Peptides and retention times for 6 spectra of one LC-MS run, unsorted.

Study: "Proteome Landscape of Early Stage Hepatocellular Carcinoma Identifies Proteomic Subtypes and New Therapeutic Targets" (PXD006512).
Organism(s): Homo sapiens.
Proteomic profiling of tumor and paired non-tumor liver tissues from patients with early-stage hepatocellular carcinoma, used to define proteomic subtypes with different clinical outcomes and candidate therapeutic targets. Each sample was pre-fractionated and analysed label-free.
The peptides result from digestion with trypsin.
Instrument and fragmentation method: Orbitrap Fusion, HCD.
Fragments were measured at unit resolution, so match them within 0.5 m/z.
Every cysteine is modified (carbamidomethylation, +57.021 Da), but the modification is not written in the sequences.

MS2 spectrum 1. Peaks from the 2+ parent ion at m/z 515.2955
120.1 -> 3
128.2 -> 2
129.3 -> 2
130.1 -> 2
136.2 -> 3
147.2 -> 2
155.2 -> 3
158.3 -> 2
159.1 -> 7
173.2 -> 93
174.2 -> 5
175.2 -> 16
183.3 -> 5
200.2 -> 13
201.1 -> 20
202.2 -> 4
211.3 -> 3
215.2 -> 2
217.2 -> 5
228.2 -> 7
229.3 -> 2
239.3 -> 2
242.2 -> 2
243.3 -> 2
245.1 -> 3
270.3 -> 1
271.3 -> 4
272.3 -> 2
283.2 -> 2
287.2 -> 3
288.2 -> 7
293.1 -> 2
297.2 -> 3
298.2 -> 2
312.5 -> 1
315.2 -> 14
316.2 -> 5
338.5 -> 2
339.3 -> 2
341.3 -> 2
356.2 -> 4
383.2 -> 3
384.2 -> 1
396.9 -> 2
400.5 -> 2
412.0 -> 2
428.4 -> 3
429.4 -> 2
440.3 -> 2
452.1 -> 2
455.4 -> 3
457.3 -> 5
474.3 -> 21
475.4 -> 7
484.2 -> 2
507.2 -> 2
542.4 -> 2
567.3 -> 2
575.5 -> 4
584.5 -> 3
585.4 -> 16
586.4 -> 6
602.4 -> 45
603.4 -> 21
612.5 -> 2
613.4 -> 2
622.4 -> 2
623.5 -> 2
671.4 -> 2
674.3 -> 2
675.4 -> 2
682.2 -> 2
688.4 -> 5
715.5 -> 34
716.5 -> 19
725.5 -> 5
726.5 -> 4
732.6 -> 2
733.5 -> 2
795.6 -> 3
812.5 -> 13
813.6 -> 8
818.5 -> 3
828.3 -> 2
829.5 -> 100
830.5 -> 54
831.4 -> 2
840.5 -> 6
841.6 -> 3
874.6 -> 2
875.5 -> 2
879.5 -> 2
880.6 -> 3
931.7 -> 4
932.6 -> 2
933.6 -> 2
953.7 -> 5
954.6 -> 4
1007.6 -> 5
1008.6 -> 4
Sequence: SLNIQWLR
Probability: 99%
Fragment annotation: W immonium 159.1, a2 173.2, y1 175.2, b2 201.1, y2-NH3 271.3, a3 287.2, y2 288.2, b3-H2O 297.2, b3 315.2, y3-NH3 457.3, y3 474.3, y3 M+1 475.4, y4-NH3 585.4, y4-NH3 M+1 586.4, y4 602.4, y4 M+1 603.4, y5 715.5, y5 M+1 716.5, b6-NH3 725.5, y6-NH3 812.5, y6-NH3 M+1 813.6, y6 829.5, y6 M+1 830.5
tR = 59.9 min

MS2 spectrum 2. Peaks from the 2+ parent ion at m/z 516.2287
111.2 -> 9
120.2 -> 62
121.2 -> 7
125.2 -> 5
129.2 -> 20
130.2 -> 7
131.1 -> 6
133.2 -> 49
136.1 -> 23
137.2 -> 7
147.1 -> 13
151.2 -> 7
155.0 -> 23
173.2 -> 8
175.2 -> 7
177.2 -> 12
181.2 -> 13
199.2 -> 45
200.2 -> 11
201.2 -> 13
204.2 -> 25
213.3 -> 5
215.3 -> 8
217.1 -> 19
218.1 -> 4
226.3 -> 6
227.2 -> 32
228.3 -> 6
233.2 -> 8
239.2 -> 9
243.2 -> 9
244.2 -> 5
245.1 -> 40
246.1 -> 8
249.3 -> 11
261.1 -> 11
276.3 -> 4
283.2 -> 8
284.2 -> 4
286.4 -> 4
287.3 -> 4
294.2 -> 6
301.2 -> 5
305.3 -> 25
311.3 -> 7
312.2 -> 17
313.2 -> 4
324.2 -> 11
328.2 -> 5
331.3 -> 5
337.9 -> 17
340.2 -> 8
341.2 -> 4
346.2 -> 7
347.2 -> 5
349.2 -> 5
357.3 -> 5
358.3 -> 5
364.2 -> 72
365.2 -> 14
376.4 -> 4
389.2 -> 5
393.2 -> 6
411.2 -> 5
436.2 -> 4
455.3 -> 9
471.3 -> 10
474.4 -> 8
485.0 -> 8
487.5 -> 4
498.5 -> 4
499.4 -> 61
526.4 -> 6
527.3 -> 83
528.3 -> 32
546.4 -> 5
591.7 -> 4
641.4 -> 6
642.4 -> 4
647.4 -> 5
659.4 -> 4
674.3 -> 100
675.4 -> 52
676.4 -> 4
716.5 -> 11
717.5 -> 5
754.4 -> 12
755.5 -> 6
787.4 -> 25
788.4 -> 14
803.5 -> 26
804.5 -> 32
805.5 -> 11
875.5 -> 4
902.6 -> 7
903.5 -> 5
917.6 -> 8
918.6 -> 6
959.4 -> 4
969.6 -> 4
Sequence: EDIFYCGK
Probability: 99%
Fragment annotation: F immonium 120.2, y1-H2O 129.2, Y immonium 136.1, y1 147.1, y2 204.2, a2 217.1, b2-H2O 227.2, b2 245.1, y5(2+) 337.9, b3-H2O 340.2, y3-H2O 346.2, y3 364.2, y3 M+1 365.2, y4 527.3, y4 M+1 528.3, y5 674.3, y5 M+1 675.4, y6 787.4, y6 M+1 788.4
tR = 32.5 min

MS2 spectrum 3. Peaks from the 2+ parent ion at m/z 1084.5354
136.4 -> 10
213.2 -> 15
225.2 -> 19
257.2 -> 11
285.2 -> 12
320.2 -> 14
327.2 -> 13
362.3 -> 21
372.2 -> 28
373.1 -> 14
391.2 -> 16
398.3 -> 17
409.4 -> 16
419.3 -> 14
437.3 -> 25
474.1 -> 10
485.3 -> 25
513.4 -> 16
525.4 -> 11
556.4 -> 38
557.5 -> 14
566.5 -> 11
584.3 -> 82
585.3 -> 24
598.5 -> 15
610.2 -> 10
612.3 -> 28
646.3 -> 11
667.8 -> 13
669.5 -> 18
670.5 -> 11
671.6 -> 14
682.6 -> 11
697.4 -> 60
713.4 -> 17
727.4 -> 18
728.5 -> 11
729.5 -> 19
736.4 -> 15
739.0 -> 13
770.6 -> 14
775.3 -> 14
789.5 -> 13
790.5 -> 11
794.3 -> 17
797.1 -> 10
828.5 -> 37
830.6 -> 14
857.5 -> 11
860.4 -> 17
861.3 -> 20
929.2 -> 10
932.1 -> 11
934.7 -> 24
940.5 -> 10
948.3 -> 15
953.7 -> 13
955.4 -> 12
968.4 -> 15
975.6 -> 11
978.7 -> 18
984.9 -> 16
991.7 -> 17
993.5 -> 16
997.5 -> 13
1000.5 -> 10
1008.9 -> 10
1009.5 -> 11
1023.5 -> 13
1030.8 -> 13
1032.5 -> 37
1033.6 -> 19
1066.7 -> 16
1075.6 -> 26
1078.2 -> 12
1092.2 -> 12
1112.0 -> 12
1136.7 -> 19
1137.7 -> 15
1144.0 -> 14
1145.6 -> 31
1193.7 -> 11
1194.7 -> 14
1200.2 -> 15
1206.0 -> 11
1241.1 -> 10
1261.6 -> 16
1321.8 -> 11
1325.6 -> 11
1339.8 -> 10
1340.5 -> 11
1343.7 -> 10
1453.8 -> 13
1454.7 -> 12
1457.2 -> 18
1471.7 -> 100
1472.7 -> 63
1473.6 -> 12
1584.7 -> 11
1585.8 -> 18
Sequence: VISHFLPNDLGFTDSYSQK
Probability: 99%
Fragment annotation: b2 213.2, y2-H2O 257.2, y3 362.3, a4 409.4, b4-H2O 419.3, b4 437.3, y4 525.4, a5 556.4, b5-H2O 566.5, b5 584.3, b5 M+1 585.3, y5 612.3, a6 669.5, b6 697.4, y6 727.4, y6 M+1 728.5, y13(2+) 736.4, y7 828.5, y8 975.6, y17(2+) 978.7, b9 1023.5, y9 1032.5, y9 M+1 1033.6, parent-H2O(2+) 1075.6, b10 1136.7, b10 M+1 1137.7, y10 1145.6, b11 1193.7, y13-H2O 1453.8, y13 1471.7, y13 M+1 1472.7, y14 1584.7
tR = 61.6 min

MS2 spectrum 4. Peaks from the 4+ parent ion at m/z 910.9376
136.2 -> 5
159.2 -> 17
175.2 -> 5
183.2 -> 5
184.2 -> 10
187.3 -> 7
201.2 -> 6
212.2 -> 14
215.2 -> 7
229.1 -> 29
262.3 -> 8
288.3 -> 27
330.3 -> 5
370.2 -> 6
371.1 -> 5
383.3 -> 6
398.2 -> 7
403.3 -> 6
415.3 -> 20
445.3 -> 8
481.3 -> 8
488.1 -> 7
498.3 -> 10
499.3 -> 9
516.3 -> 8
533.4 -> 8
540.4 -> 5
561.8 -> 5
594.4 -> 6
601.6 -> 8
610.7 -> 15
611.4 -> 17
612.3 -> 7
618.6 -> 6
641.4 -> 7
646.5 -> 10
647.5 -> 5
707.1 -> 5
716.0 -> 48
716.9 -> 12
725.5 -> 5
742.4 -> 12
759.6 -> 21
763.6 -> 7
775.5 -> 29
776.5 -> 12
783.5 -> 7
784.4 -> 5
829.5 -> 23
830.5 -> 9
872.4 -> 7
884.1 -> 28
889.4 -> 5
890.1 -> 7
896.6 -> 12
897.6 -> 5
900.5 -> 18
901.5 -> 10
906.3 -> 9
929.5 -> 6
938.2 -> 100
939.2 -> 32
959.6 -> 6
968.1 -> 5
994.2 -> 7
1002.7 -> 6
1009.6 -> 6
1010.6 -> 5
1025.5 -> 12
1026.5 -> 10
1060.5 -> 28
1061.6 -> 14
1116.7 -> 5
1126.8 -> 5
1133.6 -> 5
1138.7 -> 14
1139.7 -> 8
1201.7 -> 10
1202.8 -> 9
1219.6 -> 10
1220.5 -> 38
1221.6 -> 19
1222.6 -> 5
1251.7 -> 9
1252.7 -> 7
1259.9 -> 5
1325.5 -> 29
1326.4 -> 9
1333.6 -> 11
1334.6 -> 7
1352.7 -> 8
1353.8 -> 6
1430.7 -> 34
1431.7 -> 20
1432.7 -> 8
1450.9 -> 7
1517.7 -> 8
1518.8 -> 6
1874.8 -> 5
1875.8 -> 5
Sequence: NNWTLLSYPGAGHLIEPPYSPLCCASTTHDLR
Probability: 99%
Fragment annotation: Y immonium 136.2, W immonium 159.2, y1 175.2, a2 201.2, b2-NH3 212.2, b2 229.1, y2 288.3, b3-NH3 398.2, y3 403.3, b3 or y7(2+) 415.3, b4-H2O 498.3, b4 516.3, y4 540.4, b5-H2O 611.4, y5 641.4, y12(2+) 716.0, y6 or b6 742.4, y13(2+) 759.6, y7 or b7 829.5, b16(2+) or y24(3+) 884.1, y8 900.5, y8 M+1 901.5, y16(2+) or y25(3+) 938.2, y17(2+) 1002.7, y9 1060.5, y9 M+1 1061.6, y30(3+) 1138.7, y10 1220.5, y10 M+1 1221.6, y24(2+) 1325.5, y11 1333.6, y11 M+1 1334.6, y12 1430.7, y12 M+1 1431.7, y13 1517.7, y13 M+1 1518.8, y16 1874.8, y16 M+1 1875.8
tR = 69.1 min

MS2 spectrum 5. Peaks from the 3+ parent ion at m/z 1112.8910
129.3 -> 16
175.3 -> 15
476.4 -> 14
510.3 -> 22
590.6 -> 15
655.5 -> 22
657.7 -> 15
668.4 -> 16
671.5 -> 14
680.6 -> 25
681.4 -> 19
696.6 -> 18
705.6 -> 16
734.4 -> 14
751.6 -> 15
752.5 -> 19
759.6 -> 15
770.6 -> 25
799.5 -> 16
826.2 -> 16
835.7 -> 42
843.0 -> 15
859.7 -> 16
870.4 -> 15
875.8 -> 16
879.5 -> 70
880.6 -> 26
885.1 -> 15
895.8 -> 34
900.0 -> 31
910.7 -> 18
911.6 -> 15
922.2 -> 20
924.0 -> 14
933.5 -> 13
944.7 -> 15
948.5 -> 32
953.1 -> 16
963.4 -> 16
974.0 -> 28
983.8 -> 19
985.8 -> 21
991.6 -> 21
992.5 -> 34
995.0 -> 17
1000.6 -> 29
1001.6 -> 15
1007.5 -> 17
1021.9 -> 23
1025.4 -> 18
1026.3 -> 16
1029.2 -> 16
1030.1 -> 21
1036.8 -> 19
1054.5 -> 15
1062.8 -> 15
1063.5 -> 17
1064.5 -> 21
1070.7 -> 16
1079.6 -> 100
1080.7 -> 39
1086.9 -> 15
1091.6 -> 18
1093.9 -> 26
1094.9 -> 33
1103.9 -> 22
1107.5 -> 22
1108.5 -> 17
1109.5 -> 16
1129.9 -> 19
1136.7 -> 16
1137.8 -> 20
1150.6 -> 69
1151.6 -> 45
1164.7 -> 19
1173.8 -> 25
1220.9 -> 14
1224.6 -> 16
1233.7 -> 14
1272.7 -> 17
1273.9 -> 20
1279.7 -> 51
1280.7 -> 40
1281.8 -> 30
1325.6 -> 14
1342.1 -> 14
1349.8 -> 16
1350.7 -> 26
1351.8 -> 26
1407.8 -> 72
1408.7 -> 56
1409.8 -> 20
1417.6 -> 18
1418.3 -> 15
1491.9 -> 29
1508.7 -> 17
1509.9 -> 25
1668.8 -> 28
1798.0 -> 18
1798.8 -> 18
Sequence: KVEGQLGCKPEVTIECTGAEASIQAGIYATR
Probability: 99%
Fragment annotation: y1 175.3, y4 510.3, b6 655.5, y7-NH3 734.4, y7 751.6, b14(2+) 770.6, y8 879.5, y8 M+1 880.6, y9 992.5, b9 1000.6, b9 M+1 1001.6, y10 1079.6, y10 M+1 1080.7, b21(2+) 1129.9, y11 1150.6, y11 M+1 1151.6, y12 1279.7, y12 M+1 1280.7, b12 1325.6, y25(2+) 1342.1, y13 1350.7, y13 M+1 1351.8, y14 1407.8, y14 M+1 1408.7, y15 1508.7, y16 or b15 1668.8, y17 1798.0, y17 M+1 1798.8
tR = 55.9 min

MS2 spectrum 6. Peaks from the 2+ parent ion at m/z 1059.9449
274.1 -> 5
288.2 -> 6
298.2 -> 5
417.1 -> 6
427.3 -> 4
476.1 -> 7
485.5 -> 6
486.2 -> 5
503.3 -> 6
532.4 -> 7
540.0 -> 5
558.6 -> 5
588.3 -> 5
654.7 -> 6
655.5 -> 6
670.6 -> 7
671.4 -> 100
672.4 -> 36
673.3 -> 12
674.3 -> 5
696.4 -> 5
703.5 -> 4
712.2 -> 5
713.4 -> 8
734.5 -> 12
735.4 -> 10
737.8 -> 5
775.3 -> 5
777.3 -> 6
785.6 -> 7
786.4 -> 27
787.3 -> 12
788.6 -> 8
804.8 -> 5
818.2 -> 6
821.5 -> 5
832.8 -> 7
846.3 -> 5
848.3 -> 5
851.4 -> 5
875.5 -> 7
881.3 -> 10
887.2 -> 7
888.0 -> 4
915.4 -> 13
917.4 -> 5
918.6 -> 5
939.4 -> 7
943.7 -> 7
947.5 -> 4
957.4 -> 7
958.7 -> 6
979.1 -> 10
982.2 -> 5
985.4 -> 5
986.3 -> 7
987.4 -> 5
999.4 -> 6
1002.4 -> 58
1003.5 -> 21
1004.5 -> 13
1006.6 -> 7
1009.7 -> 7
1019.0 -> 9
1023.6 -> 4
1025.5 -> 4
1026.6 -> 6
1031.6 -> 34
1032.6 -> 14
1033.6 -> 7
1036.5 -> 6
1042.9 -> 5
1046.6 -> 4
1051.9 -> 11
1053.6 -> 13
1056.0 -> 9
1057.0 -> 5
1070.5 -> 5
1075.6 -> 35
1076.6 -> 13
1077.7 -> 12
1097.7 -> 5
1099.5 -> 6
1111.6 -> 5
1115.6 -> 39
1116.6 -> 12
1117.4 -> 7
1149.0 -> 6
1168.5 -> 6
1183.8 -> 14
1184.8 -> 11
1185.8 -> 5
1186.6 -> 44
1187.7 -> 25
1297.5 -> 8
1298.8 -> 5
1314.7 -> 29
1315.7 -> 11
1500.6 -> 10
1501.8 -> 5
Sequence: DGDEDSWQALSEDPAAQER
Probability: 99%
Fragment annotation: b3 288.2, b4 417.1, y4 503.3, y6 671.4, y6 M+1 672.4, a7 777.3, y7 786.4, y8 915.4, y9-NH3 985.4, b9-H2O 986.3, y9 1002.4, y9 M+1 1003.5, b10-H2O 1099.5, y10 1115.6, y10 M+1 1116.6, y11 1186.6, y11 M+1 1187.7, y12-NH3 1297.5, y12 1314.7, y12 M+1 1315.7, y13 1500.6
tR = 49.3 min